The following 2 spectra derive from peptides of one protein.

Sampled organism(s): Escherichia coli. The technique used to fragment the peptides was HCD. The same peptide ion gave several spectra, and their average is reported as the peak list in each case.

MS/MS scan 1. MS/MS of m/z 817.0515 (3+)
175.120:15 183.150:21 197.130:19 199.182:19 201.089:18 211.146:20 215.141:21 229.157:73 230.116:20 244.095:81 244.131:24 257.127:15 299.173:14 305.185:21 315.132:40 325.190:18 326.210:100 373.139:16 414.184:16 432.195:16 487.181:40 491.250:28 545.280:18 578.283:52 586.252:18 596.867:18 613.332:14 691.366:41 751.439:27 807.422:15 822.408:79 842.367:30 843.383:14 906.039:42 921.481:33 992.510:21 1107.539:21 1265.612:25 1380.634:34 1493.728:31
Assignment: AE[Carboxy]AGDVANAILDGTDAVMLSGESAK - confident, 99%
Peaks accounted for:
305.19 → y3 +SAK
491.25 → y5 +GE
578.28 → y6 +S
691.37 → y7 +L
822.41 → y8 +M
921.48 → y9 +V
992.51 → y10 +A
1107.54 → y11 +D
1265.61 → y13 +GT
1380.63 → y14 +D
1493.73 → y15 +L
373.14 → b4
244.10 → internal-AGD
257.13 → internal-ANA
299.17 → internal-NAI

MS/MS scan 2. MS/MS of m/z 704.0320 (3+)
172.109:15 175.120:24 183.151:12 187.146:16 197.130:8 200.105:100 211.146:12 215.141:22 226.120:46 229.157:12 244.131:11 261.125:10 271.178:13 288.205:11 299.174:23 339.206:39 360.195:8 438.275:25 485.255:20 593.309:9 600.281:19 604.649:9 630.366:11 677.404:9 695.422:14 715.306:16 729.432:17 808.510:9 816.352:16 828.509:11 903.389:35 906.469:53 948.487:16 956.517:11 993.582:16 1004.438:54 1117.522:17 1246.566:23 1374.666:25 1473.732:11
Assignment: [Carbamyl]-GVVPQLVKEITSTDDFYR - confident, 99%
Peaks accounted for:
175.12 → y1 +R
485.26 → y3 +FY
600.28 → y4 +D
715.31 → y5 +D
816.35 → y6 +T
903.39 → y7 +S
1004.44 → y8 +T
1117.52 → y9 +I
1246.57 → y10 +E
1374.67 → y11 +K
1473.73 → y12 +V
906.47 → y15^2 +PQL
604.65 → y15^3
200.11 → b2 +[Carbamyl]-GV
299.17 → b3 +V
993.58 → b9
172.11 → a2
271.18 → a3
187.15 → internal-IT-28
197.13 → internal-VP
215.14 → internal-IT
226.12 → internal-PQ
339.21 → internal-PQL
438.28 → internal-VPQL
695.42 → internal-PQLVKE

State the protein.
Pyruvate kinase I (pykF, P0AD61).

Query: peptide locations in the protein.
AEAGDVANAILDGTDAVMLSGESAK (293-317), GVVPQLVKEITSTDDFYR (414-431).

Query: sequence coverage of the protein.
They account for 43 of the protein's 470 residues (9%).